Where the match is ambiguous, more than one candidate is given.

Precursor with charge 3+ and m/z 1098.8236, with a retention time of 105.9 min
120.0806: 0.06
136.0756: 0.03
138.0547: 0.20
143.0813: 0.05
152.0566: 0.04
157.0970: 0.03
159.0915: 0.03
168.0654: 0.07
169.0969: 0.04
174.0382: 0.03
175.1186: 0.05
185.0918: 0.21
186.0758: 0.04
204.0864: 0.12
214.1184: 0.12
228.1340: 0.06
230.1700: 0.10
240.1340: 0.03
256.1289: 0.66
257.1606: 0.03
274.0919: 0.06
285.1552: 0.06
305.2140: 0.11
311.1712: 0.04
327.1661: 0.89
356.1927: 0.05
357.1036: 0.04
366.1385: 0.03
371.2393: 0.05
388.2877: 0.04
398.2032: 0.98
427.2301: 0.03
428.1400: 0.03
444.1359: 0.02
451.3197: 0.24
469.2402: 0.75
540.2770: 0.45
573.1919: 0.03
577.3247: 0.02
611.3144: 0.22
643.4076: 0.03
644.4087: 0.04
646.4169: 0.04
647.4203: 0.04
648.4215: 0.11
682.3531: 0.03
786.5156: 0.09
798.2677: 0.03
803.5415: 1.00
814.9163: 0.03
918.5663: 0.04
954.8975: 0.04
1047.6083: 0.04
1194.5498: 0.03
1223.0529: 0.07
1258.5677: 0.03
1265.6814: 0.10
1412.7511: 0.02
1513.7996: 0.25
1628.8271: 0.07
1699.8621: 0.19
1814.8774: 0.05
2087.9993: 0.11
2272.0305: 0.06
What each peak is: 451.32 (y1), 803.54 (y4), 918.57 (y5), 1047.61 (y6), 1265.68 (y8), 1412.75 (y9), 1513.80 (y10), 1628.83 (y11), 814.92 (y11++), 1699.86 (y12), 1814.88 (y13), 2088.00 (y15), 185.09 (b2), 256.13 (b3), 327.17 (b4), 398.20 (b5), 469.24 (b6), 540.28 (b7), 611.31 (b8), 682.35 (b9), 786.52 (y4-NH3), 2272.03 (y17-H3PO4), 157.10 (a2), 228.13 (a3), 143.08 (AA internal), 214.12 (AAA internal), 285.16 (AAAA internal), 120.08 (F immonium), 159.09 (W immonium), 305.21 (intact tag)
Best match: [Acetyl]-AAAAAAAAAAGDS[Phospho]DSWDADTFSMEDPVRK[TMTpro]
Posterior probability: 0.80
Competing matches: [Acetyl]-AAAAAAAAAAGDSDS[Phospho]WDADTFSMEDPVRK[TMTpro] [0.20]
Precursor neutral mass: 3293.449 Da

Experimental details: This sample is of Mus musculus origin. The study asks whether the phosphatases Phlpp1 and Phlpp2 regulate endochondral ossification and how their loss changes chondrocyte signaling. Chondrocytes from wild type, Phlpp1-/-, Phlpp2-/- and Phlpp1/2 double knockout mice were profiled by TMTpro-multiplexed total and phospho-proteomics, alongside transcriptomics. Sample details: material: chondrocytes; extract: phosphopeptide enriched (Fe-NTA); fraction: 10. The sample was digested using trypsin. Tandem mass spectra were obtained on Orbitrap Fusion Lumos.